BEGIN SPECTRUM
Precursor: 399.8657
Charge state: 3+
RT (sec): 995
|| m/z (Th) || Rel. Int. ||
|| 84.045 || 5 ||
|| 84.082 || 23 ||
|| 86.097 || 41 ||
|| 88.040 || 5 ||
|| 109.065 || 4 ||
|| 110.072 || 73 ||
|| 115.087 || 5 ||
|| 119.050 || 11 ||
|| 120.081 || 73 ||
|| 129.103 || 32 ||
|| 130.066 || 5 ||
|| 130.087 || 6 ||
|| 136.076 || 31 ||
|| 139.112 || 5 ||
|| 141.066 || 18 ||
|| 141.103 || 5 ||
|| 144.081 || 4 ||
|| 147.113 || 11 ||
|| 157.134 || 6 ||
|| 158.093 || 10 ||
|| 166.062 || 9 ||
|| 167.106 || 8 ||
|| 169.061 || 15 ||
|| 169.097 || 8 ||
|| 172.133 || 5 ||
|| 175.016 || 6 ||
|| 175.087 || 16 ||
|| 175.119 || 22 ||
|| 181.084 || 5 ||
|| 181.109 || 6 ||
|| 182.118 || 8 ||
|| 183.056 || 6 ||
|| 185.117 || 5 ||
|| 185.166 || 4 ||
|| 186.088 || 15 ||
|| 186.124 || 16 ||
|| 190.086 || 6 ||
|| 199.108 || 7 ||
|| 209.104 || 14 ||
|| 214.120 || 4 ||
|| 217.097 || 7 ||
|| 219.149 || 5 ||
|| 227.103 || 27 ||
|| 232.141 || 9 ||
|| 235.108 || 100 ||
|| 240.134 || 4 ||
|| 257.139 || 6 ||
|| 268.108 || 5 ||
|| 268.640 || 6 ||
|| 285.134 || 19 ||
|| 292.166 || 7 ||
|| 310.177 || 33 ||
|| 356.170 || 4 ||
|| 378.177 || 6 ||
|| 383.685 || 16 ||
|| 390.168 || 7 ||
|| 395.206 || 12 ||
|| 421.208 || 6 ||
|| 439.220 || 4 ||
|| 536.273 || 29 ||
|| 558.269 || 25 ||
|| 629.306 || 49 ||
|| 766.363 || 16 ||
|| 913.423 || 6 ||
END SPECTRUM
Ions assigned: {"175.119": "y1", "232.141": "y2", "395.206": "y3", "558.269": "y4", "629.306": "y5", "766.363": "y6", "383.685": "y6++", "913.423": "y7", "186.088": "b2", "378.177": "y3-NH3", "169.061": "b2-NH3", "158.093": "a2", "356.170": "FHA internal", "110.072": "Imm-H", "120.081": "Imm-F", "136.076": "Imm-Y"}
Proposed peptide: ANVFHAYYGR
Conf.: 99%
Elemental formula: C56H76N16O14; Theoretical neutral mass: 1196.5727 Da; Explained intensity: 39%; From protein: Putative TonB-dependent siderophore receptor (NITMOv2_3447, A0A0K2GG49); Stretches of unproven order: A1-N2

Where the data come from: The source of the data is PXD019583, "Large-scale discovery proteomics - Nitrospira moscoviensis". The sample originates from Nitrospira moscoviensis. The sample: strain: M-1; genome: NZ_CP011801.1; material: cells; medium: NOB mineral salts medium with nitrite; setting: membrane bioreactor, steady state; extract: membrane protein fraction (DDM solubilised). The digesting enzyme was trypsin. Spectra from Q Exactive.